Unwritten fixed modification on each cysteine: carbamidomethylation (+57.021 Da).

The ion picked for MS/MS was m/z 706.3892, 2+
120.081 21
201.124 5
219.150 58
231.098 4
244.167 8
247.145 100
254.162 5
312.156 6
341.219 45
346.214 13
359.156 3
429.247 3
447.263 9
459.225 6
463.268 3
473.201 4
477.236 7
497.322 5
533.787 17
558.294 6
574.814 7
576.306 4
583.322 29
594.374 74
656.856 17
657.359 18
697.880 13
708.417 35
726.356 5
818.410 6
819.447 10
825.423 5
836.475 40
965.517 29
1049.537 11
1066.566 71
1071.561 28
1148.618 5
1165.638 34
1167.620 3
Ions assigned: 244.167 [y2 +PK], 341.219 [y3 +P], 497.322 [y4 +R], 594.374 [y5 +P], 708.417 [y6 +N], 836.475 [y7 +Q], 965.517 [y8 +E], 1066.566 [y9 +T], 533.787 [y9^2], 1165.638 [y10 +V], 583.322 [y10^2], 656.856 [y11^2 +F], 247.145 [b2 +VF], 346.214 [b3 +V], 447.263 [b4 +T], 576.306 [b5 +E], 818.410 [b7 +QN], 1071.561 [b9 +PR], 819.447 [y7-NH3], 1049.537 [y9-NH3], 1148.618 [y10-NH3], 574.814 [y10-NH3^2], 429.247 [b4-H2O], 558.294 [b5-H2O], 219.150 [a2], 697.880 [precursor-NH3^2], 201.124 [internal VT], 231.098 [internal TE], 254.162 [internal PR], 359.156 [internal TEQ], 473.201 [internal TEQN], 477.236 [internal FVTE], 120.081 [immonium F], 657.359 [y11^2 isotope]
Rank 1: VFVTEQNPRPPK
Posterior probability: 99%
Explained intensity: 96%; Neutral mass: 1410.764 Da

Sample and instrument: Organism: Homo sapiens. Ions fragmented via HCD.